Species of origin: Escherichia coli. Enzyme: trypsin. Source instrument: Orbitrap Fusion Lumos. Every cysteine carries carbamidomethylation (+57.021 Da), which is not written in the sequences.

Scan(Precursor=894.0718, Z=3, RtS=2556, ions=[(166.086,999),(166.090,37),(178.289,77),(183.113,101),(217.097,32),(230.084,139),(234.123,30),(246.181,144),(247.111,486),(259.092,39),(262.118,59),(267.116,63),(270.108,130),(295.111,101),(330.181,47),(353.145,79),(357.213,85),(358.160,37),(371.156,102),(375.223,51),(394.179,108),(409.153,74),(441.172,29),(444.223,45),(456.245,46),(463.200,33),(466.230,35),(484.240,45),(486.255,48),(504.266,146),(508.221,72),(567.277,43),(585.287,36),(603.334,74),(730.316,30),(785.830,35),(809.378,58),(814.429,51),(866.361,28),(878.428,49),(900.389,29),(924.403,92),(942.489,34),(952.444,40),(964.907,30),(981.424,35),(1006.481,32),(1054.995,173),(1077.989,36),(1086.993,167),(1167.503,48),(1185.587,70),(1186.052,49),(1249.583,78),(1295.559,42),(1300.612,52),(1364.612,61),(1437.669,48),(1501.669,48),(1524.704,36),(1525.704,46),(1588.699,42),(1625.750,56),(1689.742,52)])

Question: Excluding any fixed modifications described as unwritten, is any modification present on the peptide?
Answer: Yes, specifically oxidation on M2 and oxidation on M17.

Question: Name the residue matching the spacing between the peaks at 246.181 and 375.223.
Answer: Between the peaks lies a gap of 129.042, matching glutamate (E), for which the residue mass is 129.043.

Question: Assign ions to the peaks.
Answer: y2 +VK = 246.18 | y3 +E = 375.22 | y4 +E = 504.27 | y5 +V = 603.33 | y7 +M(ox)Q = 878.43 | y8 +Q = 1006.48 | y10 +GW = 1249.58 | y11 +D = 1364.61 | y12 +H = 1501.67 | y13 +S = 1588.70 | y14 +T = 1689.74 | y16^2 +TI = 952.44 | y19^2 +PGD = 1086.99 | b2 +VM(ox) = 247.11 | b3 +F = 394.18 | b4 +N = 508.22 | y3-18 = 357.21 | y4-18 = 486.26 | y7-64 = 814.43 | y8-64 = 942.49 | y10-64 = 1185.59 | y11-64 = 1300.61 | y12-64 = 1437.67 | y13-64 = 1524.70 | y14-64 = 1625.75 | y19-64^2 = 1055.00 | y19-18^2 = 1077.99 | b2-64 = 183.11 | b3-64 = 330.18 | b4-64 = 444.22 | internal PGD = 270.11 | internal VEE = 358.16 | internal PGDT = 371.16 | internal M(ox)FN = 409.15 | internal TSHD = 441.17 | internal PGDTI = 484.24 | internal PGDTIT = 585.29 | y13-64 13C = 1525.70

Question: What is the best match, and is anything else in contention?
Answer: VM(ox)FNPGDTITSHDGWQM(ox)QVEEVK
Match probability: 0.99
Not ruled out: none found

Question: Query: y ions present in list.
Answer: y2, y3, y4, y5, y7, y8, y10, y11, y12, y13, y14, y16 and y19.